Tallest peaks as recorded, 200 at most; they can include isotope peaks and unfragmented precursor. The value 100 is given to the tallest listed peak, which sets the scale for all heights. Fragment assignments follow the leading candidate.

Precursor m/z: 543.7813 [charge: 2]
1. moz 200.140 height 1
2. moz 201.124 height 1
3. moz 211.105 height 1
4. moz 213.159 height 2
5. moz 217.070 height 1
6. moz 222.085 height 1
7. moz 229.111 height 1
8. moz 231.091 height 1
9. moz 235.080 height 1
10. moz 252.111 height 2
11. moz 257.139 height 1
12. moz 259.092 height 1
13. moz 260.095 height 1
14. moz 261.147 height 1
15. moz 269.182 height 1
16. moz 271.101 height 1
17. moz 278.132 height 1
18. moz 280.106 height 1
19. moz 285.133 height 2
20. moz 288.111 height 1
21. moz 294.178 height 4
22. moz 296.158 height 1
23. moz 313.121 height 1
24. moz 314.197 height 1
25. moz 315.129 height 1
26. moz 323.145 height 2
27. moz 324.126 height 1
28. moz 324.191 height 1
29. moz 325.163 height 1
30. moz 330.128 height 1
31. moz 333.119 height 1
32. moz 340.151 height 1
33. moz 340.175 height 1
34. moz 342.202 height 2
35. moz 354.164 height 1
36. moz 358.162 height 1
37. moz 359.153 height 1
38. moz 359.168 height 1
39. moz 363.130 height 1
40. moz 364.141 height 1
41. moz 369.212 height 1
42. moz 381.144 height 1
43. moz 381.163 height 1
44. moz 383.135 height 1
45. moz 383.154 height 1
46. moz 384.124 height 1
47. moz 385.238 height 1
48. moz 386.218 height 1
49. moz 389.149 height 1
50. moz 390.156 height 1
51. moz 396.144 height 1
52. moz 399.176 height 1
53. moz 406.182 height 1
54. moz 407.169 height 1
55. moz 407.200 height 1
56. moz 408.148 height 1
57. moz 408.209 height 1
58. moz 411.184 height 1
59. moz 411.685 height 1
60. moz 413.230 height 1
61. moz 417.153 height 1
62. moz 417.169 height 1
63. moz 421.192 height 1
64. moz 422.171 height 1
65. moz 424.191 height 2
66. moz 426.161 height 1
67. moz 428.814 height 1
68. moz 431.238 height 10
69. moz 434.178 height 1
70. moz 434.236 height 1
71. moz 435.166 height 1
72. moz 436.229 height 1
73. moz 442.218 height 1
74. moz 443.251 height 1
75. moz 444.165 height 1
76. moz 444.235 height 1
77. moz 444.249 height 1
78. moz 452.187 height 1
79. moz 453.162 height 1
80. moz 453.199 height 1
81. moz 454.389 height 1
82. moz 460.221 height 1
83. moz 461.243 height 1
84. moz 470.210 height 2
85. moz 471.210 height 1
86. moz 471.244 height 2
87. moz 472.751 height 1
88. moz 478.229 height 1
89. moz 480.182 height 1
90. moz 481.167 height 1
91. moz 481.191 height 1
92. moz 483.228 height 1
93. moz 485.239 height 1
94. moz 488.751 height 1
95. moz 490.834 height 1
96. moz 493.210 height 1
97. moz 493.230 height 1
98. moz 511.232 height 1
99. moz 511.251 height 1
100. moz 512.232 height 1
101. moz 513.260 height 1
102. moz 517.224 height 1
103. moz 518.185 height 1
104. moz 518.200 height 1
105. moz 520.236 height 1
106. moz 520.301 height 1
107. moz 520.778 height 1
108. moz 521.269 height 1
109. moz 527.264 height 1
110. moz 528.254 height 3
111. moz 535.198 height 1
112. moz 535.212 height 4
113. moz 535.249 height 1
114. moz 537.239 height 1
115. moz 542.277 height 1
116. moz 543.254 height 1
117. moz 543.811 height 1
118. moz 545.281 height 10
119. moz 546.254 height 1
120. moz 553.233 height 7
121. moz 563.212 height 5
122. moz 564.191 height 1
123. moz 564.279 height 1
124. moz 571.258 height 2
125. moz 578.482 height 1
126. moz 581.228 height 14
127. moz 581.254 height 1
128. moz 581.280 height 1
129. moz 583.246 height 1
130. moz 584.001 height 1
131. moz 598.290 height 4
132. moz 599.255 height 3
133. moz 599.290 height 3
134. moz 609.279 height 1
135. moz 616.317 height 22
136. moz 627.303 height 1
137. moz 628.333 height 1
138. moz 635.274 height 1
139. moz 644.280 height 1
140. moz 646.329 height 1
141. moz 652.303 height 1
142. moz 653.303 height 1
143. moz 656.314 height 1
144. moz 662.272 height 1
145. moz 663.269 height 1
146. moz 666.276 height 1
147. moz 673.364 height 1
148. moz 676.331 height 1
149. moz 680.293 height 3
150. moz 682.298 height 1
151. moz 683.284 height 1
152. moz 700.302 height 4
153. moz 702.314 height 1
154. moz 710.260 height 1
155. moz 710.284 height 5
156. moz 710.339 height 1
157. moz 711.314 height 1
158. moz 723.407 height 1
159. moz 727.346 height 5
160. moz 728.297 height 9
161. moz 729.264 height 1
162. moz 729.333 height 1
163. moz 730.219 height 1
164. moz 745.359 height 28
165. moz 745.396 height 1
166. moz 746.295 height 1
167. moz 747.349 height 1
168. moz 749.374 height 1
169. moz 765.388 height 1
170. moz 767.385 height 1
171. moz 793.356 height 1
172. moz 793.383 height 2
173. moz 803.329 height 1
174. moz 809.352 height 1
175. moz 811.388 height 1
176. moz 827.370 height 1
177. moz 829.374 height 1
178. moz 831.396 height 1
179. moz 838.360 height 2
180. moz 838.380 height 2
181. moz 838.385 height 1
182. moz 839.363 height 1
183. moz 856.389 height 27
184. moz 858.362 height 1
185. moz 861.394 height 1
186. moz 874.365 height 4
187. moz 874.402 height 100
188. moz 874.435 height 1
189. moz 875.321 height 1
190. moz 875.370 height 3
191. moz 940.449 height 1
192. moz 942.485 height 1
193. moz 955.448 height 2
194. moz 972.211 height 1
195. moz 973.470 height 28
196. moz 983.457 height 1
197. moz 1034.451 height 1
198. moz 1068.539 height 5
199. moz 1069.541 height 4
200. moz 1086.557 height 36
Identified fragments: 294.178 (y2), 431.238 (y3), 616.317 (y5), 745.359 (y6), 874.402 (y7), 973.470 (y8), 213.159 (b2), 342.202 (b3), 471.244 (b4), 793.383 (b7), 940.449 (b8), 413.230 (y3-H2O), 528.254 (y4-NH3), 727.346 (y6-H2O), 856.389 (y7-H2O), 478.229 (y8-H2O++), 324.191 (b3-H2O), 443.251 (a4), 765.388 (a7), 1086.557 (precursor), 257.139 (int(HF-CO)), 259.092 (int(EE)), 285.133 (int(HF)), 315.129 (int(EAN)), 323.145 (int(ANH)), 330.128 (int(EEA)), 340.151 (int(VEE-H2O)), 358.162 (int(VEE)), 399.176 (int(NHF)), 452.187 (int(EANH)), 470.210 (int(ANHF)), 359.168 (int(VEE) iso1), 471.210 (int(ANHF) iso1)
Best match: LVEEANHFK, 0.99
Modifications: none
Error: -2.3 ppm
Share of listed intensity explained: 63%
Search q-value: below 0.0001
Order not fixed by the main ion series: A5-N6

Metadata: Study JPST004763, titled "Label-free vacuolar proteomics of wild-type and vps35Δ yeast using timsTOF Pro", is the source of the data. Sample origin: Saccharomyces cerevisiae. The sample: strain: BY4741; material: isolated vacuoles; genotype: vps35 deletion; time: stationary phase. Proteolysis: trypsin. The instrument used was timsTOF Pro.